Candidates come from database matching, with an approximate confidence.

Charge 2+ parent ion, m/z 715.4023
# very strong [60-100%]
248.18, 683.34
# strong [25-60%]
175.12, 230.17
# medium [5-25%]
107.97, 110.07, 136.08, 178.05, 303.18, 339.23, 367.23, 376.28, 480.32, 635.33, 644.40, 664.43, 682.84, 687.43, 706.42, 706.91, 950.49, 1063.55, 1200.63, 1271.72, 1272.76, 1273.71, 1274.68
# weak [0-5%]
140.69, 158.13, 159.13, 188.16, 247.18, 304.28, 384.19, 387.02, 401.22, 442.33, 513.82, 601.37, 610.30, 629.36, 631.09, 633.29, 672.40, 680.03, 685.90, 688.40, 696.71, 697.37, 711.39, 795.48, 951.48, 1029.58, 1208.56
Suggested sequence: (+229.16)-HLALMPHPER
Confidence: almost certain, 99%
Mass error: +2.6 ppm
Bonds covered: 6 of 9
From protein: Phosphoribosylformylglycinamidine synthase (Pfas, D4AB17)
Neutral mass: 1428.790 Da
Residues the ladder does not order: A3-L4, P6-H7, P8-E9
What each peak is: 110.07 = immonium H, 175.12 = y1, 230.17 = cleaved tag, 339.23 = a1, 367.23 = b1, 384.19 = y3-NH3, 401.22 = y3, 480.32 = b2, 635.33 = y5, 664.43 = b4, 795.48 = b5, 950.49 = y8, 1029.58 = b7, 1063.55 = y9

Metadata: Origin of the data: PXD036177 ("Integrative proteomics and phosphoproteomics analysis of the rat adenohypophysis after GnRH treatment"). The sample comes from Rattus norvegicus. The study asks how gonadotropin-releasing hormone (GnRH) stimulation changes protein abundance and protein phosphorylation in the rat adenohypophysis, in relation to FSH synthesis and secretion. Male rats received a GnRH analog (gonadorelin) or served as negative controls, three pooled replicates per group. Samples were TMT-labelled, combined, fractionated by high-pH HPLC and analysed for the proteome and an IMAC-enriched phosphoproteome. Recorded for this sample: material: adenohypophysis; multiplexed conditions: negative control and GnRH (gonadorelin) treated. The peptides result from digestion with trypsin. The mass spectrometer used was Q Exactive HF, with HCD as the fragmentation method.